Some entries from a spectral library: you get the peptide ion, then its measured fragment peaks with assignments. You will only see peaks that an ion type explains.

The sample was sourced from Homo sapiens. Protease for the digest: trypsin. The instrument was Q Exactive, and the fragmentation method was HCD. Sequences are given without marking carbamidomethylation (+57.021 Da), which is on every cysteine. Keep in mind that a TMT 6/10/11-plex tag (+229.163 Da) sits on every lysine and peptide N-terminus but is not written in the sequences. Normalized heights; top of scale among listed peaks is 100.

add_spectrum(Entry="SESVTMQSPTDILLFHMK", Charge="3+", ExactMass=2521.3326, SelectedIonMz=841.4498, data=[
    (101.071,10,"Q immonium"),
    (102.055,5,"E immonium"),
    (104.053,15,"M immonium"),
    (110.072,45,"H immonium"),
    (120.081,30,"F immonium"),
    (157.098,4,"internal SP-CO"),
    (171.113,5,"internal PT-CO"),
    (185.092,6,"internal SP"),
    (199.108,5,"internal PT"),
    (201.123,5,"internal VT"),
    (216.098,4,"internal QS"),
    (230.170,100,"tag ion"),
    (260.105,4,"internal MQ"),
    (285.134,5,"internal FH"),
    (296.124,13,"internal PTD-H2O"),
    (314.135,30,"internal PTD"),
    (322.691,15,"y3++"),
    (376.276,69,"y1"),
    (401.167,13,"internal SPTD"),
    (427.221,7,"internal PTDI"),
    (446.247,8,"b2"),
    (507.317,55,"y2"),
    (509.316,4,"y6++"),
    (533.277,12,"b3"),
    (632.345,28,"b4"),
    (644.376,46,"y3"),
    (715.383,16,"b5-H2O"),
    (733.393,46,"b5"),
    (791.445,36,"y4"),
    (846.425,12,"b6-H2O"),
    (864.435,24,"b6"),
    (904.530,21,"y5"),
    (964.495,6,"a7"),
    (992.493,37,"b7"),
    (1017.619,16,"y6"),
    (1051.536,5,"a8"),
    (1061.506,8,"b8-H2O"),
    (1079.527,39,"b8"),
    (1392.659,13,"b11"),
    (1443.820,5,"y10"),
    (1505.751,4,"b12")
])
Estimated confidence: 99%

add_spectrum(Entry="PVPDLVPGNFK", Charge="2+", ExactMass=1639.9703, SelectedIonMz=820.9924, data=[
    (120.081,10,"F immonium"),
    (230.170,100,"tag ion"),
    (326.172,5,"internal PDL"),
    (327.226,3,"b1"),
    (376.276,31,"y1"),
    (398.297,24,"a2"),
    (426.292,25,"b2"),
    (506.320,3,"y2-NH3"),
    (523.345,6,"b3"),
    (637.385,4,"y3"),
    (638.372,22,"b4"),
    (694.408,3,"y4"),
    (751.458,11,"b5"),
    (774.434,4,"y5-NH3"),
    (791.463,56,"y5"),
    (850.528,12,"b6"),
    (890.538,5,"y6"),
    (1003.624,5,"y7"),
    (1118.644,3,"b9"),
    (1215.699,13,"y9")
])
Estimated confidence: 99%

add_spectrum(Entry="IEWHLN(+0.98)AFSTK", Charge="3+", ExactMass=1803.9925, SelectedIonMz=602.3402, data=[
    (102.055,2,"E immonium"),
    (110.072,100,"H immonium"),
    (120.081,24,"F immonium"),
    (159.092,4,"W immonium"),
    (223.155,4,"internal HL-CO"),
    (229.119,3,"internal LN(+0.98)"),
    (230.171,33,"tag ion"),
    (251.151,3,"internal HL"),
    (296.153,2,"internal WH-CO"),
    (315.261,6,"a1"),
    (324.147,2,"internal WH"),
    (343.255,10,"b1"),
    (366.178,2,"internal HLN(+0.98)"),
    (376.277,20,"y1"),
    (398.222,17,"b4++"),
    (444.305,5,"a2"),
    (454.768,2,"b5++"),
    (472.299,35,"b2"),
    (477.325,11,"y2"),
    (512.278,11,"b6++"),
    (546.347,10,"y3-H2O"),
    (547.797,3,"b7++"),
    (564.357,20,"y3"),
    (630.377,18,"a3"),
    (658.379,25,"b3"),
    (711.426,16,"y4"),
    (767.437,4,"a4"),
    (782.461,23,"y5"),
    (795.437,9,"b4"),
    (879.471,2,"y6-H2O"),
    (897.490,16,"y6"),
    (1010.572,3,"y7")
])
Estimated confidence: 99%

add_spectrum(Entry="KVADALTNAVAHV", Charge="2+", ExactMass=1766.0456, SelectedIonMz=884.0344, data=[
    (110.072,98,"H immonium"),
    (230.170,100,"tag ion"),
    (237.135,11,"y2-H2O"),
    (255.145,63,"y2"),
    (308.172,8,"y3-H2O"),
    (326.182,24,"y3"),
    (528.845,13,"b6++"),
    (570.367,8,"b7-H2O++"),
    (579.369,20,"b7++"),
    (587.429,15,"b1"),
    (627.385,14,"b8-H2O++"),
    (636.391,56,"b8++"),
    (671.909,71,"b9++"),
    (686.498,8,"b2"),
    (721.445,18,"b10++"),
    (756.962,14,"b11++"),
    (872.561,37,"b4"),
    (943.600,13,"b5"),
    (1056.683,14,"b6"),
    (1157.724,7,"b7"),
    (1271.772,18,"b8"),
    (1342.811,20,"b9"),
    (1413.875,6,"a10"),
    (1441.881,17,"b10"),
    (1512.913,14,"b11")
])
Estimated confidence: 99%